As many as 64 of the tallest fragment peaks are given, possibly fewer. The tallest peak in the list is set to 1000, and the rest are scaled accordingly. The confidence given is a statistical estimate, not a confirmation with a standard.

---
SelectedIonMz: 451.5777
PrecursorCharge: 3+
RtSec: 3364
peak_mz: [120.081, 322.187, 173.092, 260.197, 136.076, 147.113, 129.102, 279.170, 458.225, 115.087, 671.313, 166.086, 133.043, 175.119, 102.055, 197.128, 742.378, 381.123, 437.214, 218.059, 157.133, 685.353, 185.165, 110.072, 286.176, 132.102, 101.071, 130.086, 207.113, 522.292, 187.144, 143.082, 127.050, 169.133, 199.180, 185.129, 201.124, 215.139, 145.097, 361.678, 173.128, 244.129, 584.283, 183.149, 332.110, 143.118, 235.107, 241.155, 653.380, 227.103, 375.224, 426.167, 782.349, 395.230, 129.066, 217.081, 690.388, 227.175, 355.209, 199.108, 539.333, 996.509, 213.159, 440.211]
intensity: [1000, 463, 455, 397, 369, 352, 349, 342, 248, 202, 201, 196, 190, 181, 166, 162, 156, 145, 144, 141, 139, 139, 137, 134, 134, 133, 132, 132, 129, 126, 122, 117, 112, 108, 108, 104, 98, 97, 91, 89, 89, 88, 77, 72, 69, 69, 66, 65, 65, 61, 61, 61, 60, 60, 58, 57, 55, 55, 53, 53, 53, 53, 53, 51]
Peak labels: {"110.07": "Imm-H", "115.09": "a(2)", "129.10": "y(1)-H2O", "130.09": "y(1)-NH3", "143.08": "b(2)", "147.11": "y(1)", "201.12": "y(2)-NH3", "355.21": "y(3)", "375.22": "y(7)-NH3 2+", "539.33": "y(5)", "653.38": "y(6)", "996.51": "y(9)"}
ID: AAITDDLNALHAK
Confidence: 0.90
Lower-ranked matches: none found
Mods: none; Chemical formula: C58H97N17O20; Calculated mass: 1351.7096 Da; Precursor mass error: +1.2 ppm; Explained intensity: 17%; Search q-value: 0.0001; From protein: Uncharacterized protein (GL50803_0011487, A8BGU6)

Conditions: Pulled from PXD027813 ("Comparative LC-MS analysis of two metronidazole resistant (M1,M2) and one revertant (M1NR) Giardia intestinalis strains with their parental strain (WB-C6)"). Sample from Giardia lamblia ATCC 50803. Conditions of this sample: material: trophozoite cells; medium: TYI-S-33; strain: WB-C6; genotype: parental, metronidazole sensitive. enzyme=trypsin. Fragmentation: HCD; instrument: Q Exactive Plus.